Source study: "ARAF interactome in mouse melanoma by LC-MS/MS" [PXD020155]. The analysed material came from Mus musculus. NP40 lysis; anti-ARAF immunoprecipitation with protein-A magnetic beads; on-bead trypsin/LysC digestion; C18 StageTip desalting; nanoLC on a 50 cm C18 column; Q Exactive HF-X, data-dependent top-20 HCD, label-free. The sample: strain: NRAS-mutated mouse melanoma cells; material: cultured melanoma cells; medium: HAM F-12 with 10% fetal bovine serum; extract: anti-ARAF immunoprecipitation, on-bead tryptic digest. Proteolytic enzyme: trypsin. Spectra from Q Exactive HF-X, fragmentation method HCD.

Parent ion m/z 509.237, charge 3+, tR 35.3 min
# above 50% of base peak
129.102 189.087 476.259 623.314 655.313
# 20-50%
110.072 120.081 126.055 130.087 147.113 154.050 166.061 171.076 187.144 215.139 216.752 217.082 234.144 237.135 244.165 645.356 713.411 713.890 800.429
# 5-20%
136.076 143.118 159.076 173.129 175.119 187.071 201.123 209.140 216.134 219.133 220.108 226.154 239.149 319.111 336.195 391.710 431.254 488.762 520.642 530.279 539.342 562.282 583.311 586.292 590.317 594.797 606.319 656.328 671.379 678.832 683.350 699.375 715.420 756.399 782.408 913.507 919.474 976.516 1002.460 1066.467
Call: SEGEM(+15.99)DFLRSNPK, firm
Taxon: Mus musculus
Stretches of unproven order: S1-E2, G3-E4, F7-N11
Assigned peaks: {"imm(F)": 120.081, "y1-H2O": 129.102, "y1-NH3": 130.087, "y1": 147.113, "a2": 189.087, "b2": 217.082, "y2-H2O": 226.154, "y2": 244.165, "y7(2+)": 431.254, "y8(2+)": 488.762, "y9-CH4SO(2+)": 530.279, "y9(2+)": 562.282, "y11-CH4SO(2+)": 623.314, "y11(2+)": 655.313, "y8": 976.516}